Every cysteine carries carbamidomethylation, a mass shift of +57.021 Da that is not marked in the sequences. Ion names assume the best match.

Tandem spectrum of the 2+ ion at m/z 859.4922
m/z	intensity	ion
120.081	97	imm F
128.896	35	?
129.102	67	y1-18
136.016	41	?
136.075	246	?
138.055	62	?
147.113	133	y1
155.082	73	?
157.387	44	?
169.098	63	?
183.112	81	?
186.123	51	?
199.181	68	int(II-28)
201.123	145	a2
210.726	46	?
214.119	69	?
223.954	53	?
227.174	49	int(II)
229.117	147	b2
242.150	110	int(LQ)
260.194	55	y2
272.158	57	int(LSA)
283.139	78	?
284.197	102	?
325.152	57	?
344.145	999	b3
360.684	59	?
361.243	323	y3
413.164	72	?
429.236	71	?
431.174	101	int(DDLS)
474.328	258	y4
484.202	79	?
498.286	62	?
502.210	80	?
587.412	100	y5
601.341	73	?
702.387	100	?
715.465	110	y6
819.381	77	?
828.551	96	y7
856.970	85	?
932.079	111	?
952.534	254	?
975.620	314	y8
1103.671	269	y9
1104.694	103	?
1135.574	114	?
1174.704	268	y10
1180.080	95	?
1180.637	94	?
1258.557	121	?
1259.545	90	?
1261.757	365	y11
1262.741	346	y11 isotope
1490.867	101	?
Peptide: IDDLSAQFLQIITLK (firm)
Elemental formula: C79H132N18O24; Error: +2.1 ppm; Explained intensity: 60%; Taxon: Helicobacter pylori

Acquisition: Sample details: organism: Helicobacter pylori. Protein digestion was performed with trypsin.